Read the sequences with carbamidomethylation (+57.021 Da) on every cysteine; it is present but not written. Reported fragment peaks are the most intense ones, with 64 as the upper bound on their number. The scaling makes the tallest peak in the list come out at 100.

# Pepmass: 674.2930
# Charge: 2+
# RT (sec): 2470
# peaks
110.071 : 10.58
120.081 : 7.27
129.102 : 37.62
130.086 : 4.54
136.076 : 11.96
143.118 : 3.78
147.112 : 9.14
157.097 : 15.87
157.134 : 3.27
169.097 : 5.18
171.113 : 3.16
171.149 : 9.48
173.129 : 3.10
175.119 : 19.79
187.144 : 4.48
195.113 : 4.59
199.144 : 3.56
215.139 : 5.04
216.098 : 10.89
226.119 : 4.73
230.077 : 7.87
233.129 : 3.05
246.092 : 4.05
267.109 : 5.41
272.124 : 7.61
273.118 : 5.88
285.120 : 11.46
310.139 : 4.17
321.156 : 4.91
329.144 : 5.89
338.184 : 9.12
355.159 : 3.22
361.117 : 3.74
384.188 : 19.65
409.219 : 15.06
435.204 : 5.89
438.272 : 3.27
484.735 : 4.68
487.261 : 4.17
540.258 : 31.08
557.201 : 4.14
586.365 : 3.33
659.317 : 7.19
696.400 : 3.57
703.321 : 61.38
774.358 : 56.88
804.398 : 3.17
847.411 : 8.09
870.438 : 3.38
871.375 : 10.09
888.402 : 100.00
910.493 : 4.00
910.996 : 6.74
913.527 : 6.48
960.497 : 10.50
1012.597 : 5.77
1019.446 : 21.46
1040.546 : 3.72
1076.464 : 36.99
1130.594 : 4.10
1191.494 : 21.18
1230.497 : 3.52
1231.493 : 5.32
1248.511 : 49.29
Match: VGDGMNAYMAYR
Posterior probability: 99%
Modifications: none | Molecular formula: C57H86N16O18S2 | Explained intensity: 70% | Cleavages seen: 11 of 11 | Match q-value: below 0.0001 | Measured neutral mass: 1346.571 Da | Order taken from the database: none
Annotated peaks:
* 175.119 = y1
* 338.184 = y2
* 409.219 = y3
* 540.258 = y4
* 703.321 = y5
* 774.358 = y6
* 888.402 = y7
* 1019.446 = y8
* 1076.464 = y9
* 1191.494 = y10
* 1248.511 = y11
* 157.097 = b2
* 272.124 = b3
* 329.144 = b4
* 321.156 = y2-NH3
* 871.375 = y7-NH3
* 1230.497 = y11-H2O
* 1231.493 = y11-NH3
* 557.201 = b6-NH3
* 129.102 = a2
* 230.077 = int(GDG)
* 246.092 = int(MN)
* 361.117 = int(GDGM)
* 136.076 = Y immonium

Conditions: The study's record names Homo sapiens and Mus musculus. Recorded for this sample: strain: C57BL/6; material: cerebellum; genotype: Sacs knockout; extract: whole tissue lysate (8 M urea); method: Orbitrap Exploris 480. The digest was prepared with trypsin. Fragmentation technique: HCD.